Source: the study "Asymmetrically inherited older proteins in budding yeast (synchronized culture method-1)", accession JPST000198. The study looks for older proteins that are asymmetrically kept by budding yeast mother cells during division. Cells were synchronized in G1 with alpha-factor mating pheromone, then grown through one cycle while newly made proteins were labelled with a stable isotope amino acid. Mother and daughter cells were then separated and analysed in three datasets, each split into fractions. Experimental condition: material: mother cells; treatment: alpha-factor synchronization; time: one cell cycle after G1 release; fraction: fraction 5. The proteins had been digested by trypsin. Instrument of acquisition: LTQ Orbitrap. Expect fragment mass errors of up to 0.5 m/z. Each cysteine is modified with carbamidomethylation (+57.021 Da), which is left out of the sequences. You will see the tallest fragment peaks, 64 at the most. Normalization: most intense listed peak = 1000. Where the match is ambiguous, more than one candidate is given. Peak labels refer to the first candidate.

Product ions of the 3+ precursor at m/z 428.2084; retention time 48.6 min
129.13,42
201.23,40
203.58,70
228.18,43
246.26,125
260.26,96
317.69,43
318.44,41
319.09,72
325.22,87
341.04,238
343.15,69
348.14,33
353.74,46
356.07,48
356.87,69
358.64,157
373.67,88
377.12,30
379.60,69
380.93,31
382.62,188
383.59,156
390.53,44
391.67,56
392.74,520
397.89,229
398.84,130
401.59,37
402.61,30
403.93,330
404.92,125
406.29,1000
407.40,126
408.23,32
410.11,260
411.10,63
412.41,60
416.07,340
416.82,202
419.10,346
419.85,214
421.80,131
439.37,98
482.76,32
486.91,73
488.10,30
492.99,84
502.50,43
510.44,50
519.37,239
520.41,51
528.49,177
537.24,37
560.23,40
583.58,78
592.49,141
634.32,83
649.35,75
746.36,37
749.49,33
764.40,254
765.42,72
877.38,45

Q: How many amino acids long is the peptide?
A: The peptide has 10 residues.

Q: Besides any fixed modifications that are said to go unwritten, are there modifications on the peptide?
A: Modifications to report: none.

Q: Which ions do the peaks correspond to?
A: 246.26 (y2), 260.26 (y4 2+), 317.69 (y5 2+), 325.22 (b5 2+), 382.62 (y6 2+ or b6 2+), 406.29 (y3), 407.40 (y3 isotope), 439.37 (b7 2+), 519.37 (y4 or b8 2+), 528.49 (y8 2+), 592.49 (y9 2+), 634.32 (y5), 649.35 (b5), 764.40 (b6), 765.42 (b6 isotope), 877.38 (b7)

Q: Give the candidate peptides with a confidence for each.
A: VKYEEDICAR
Reliability: 99%

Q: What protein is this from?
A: Proteasome activator BLM10 (BLM10, P43583), residues 549 to 558.

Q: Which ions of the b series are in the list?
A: b5, b6 and b7.